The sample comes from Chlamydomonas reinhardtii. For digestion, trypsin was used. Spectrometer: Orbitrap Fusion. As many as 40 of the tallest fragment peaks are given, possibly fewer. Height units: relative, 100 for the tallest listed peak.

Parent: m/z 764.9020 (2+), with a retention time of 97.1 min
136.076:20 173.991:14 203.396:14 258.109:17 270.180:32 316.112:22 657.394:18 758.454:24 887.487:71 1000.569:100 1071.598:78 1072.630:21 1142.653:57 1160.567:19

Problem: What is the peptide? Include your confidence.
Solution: EDAAAALETVQLAAR
Assignment confidence: high, 99%

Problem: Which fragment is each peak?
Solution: 316.11 b3; 657.39 y6; 758.45 y7; 887.49 y8; 1000.57 y9; 1071.60 y10; 1142.65 y11

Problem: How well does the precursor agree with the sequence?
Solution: A theoretical m/z of 764.9019 puts the error at +0.1 ppm.